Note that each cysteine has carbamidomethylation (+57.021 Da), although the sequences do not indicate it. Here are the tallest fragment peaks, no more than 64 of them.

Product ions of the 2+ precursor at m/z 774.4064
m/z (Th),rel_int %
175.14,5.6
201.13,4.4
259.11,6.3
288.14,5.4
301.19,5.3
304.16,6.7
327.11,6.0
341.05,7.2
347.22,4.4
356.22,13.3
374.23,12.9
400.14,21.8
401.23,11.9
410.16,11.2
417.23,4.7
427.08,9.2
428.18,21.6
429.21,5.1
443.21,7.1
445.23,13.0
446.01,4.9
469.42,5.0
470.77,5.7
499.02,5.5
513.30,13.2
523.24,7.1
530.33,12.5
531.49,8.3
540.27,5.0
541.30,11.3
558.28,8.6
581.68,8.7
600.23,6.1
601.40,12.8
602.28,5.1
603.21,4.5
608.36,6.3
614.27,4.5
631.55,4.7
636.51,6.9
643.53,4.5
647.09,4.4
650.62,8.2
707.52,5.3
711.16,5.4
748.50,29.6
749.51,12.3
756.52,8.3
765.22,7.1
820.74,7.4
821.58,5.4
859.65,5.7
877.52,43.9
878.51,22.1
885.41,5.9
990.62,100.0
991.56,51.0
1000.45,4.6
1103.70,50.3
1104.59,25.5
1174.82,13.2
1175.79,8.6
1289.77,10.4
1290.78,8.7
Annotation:
mz,ion
175.14,y(1) +R
288.14,y(2) +I
601.40,y(5) +AEL
748.50,y(6) +F
877.52,y(7) +E
990.62,y(8) +L
1103.70,y(9) +I
1174.82,y(10) +A
1289.77,y(11) +D
259.11,b(3) +SGN
374.23,b(4) +D
445.23,b(5) +A
558.28,b(6) +I
513.30,y(4)-17
859.65,y(7)-18
356.22,b(4)-18
427.08,b(5)-18
428.18,b(5)-17
540.27,b(6)-18
541.30,b(6)-17
1000.45,b(10)-18
417.23,a(5)
530.33,y(4) or a(6)
429.21,b(5)-17 13C
602.28,y(5) 13C
749.51,y(6) 13C
878.51,y(7) 13C
991.56,y(8) 13C
1104.59,y(9) 13C
1175.79,y(10) 13C
1290.78,y(11) 13C
Ranked matches:
1. SGNDAILEFAELIR (almost certain)
Modifications: none | Mass error: -0.6 ppm | Explained intensity: 71% | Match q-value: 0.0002 | Observed mass: 1546.798 Da

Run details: The sample: organism: enrichment culture (Acetobacterium wieringae and Comamonas sp.); material: cells; medium: H2/bicarbonate minimal medium; treatment: isoprene; time: 10 days. The protease here was trypsin. Acquired on Orbitrap Fusion Lumos with HCD. Fragment m/z values are accurate only to about 0.5.